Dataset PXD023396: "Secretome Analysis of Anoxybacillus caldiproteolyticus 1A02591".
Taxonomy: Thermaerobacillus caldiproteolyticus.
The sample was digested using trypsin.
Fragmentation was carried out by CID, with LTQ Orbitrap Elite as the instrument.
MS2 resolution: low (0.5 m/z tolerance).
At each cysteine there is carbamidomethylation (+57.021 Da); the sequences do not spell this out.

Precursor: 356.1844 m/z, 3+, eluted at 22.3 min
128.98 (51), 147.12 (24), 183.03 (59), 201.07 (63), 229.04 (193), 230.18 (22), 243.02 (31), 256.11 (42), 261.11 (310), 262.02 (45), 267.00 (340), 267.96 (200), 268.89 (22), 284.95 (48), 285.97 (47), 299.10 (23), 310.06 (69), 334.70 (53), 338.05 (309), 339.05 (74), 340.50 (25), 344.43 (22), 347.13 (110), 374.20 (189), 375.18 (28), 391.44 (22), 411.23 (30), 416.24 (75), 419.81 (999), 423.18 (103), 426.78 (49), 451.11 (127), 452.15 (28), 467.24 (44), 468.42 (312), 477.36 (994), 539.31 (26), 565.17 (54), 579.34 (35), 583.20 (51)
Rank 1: IDGLNQNHR
ID confidence: very likely
Chemical formula: C43H71N17O15 | Theoretical neutral mass: 1065.5316 Da | Error: -0.2 ppm | Bond coverage: 4 of 8 | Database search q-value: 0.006 | From protein: Diketogulonate reductase-like aldo/keto reductase (HNR31_000002, A0A7W0BX61) | Location: 263-271 | Taxon: Thermaerobacillus caldiproteolyticus
Labelled peaks:
mz,ion
229.04,b2+
261.11,y6+++
334.70,y5++
391.44,y6++
419.81,y7++
477.36,y8++